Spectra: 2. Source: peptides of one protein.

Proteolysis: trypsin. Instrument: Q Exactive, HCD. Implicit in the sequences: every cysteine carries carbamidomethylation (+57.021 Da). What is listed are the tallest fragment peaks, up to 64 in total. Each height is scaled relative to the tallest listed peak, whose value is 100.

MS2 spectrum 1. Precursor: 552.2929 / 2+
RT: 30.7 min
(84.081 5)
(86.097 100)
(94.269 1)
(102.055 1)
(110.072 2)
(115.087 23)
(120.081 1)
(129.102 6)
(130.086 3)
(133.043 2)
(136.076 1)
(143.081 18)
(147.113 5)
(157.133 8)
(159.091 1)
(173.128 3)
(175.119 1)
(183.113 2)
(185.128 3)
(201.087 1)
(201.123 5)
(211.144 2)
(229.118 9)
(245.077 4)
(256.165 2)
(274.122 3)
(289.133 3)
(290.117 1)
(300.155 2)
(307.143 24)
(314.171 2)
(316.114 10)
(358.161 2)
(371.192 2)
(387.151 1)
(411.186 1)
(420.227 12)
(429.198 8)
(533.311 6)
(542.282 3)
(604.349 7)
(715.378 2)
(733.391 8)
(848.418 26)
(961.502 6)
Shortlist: {"AAIDEALLCK": 0.99}
Assignments: 84.08 (imm K-NH3) | 86.10 (imm L/I) | 102.06 (imm E) | 115.09 (a2) | 129.10 (y1-H2O) | 130.09 (y1-NH3) | 133.04 (imm C(cam)) | 143.08 (b2) | 147.11 (y1) | 157.13 (int AI-CO) | 185.13 (int AI) | 201.09 (int EA) | 201.12 (int ID-CO) | 229.12 (int ID) | 245.08 (int DE) | 256.17 (b3) | 274.12 (int LC) | 289.13 (y2-H2O) | 290.12 (y2-NH3) | 300.16 (int AID) | 307.14 (y2) | 314.17 (int EAL) | 316.11 (int DEA) | 358.16 (int IDE) | 371.19 (b4) | 420.23 (y3) | 429.20 (int AIDE) | 533.31 (y4) | 604.35 (y5) | 715.38 (y6-H2O) | 733.39 (y6) | 848.42 (y7) | 961.50 (y8)

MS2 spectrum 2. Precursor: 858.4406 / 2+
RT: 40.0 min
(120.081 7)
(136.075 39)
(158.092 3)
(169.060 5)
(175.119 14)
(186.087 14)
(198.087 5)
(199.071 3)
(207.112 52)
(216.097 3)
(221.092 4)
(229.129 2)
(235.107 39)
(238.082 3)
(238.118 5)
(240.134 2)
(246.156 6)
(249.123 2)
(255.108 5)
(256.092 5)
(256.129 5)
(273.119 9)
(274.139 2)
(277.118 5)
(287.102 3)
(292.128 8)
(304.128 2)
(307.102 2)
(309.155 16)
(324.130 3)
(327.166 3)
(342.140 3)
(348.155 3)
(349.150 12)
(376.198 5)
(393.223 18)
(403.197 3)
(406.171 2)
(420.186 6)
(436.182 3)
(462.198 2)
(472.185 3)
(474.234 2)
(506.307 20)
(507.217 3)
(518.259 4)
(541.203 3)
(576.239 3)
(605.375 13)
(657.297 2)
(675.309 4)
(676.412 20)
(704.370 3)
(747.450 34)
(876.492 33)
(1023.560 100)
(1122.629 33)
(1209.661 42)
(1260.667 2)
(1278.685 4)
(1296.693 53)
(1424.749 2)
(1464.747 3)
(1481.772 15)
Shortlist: {"AYGQSSVFEAAVIFAR": 0.99}
Assignments: 120.08 (imm F) | 136.08 (imm Y) | 158.09 (y1-NH3) | 175.12 (y1) | 186.09 (int GQ) | 198.09 (int QS-H2O) | 207.11 (a2) | 216.10 (int QS) | 221.09 (int YG) | 229.13 (y2-NH3) | 235.11 (b2) | 246.16 (y2) | 249.12 (int FE-CO) | 255.11 (int GQS-H2O) | 256.13 (int SSV-H2O) | 273.12 (int GQS) | 274.14 (int SSV) | 277.12 (int FE) | 292.13 (b3) | 348.16 (int FEA) | 349.15 (int YGQ) | 376.20 (y3-NH3) | 393.22 (y3) | 420.19 (b4) | 436.18 (int YGQS) | 506.31 (y4) | 507.22 (b5) | 576.24 (b6-H2O) | 605.38 (y5) | 675.31 (b7-H2O) | 676.41 (y6) | 704.37 (y13-NH3(2+)) | 747.45 (y7) | 876.49 (y8) | 1023.56 (y9) | 1122.63 (y10) | 1209.66 (y11) | 1278.69 (y12-H2O) | 1296.69 (y12) | 1424.75 (y13) | 1464.75 (y14-NH3) | 1481.77 (y14)

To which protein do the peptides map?
Tryptophan synthase beta chain (trpB, A3DER4, Acetivibrio thermocellus).

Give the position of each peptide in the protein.
AYGQSSVFEAAVIFAR (362-377), AAIDEALLCK (393-402).

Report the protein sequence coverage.
6% coverage, from 26 of 454 residues.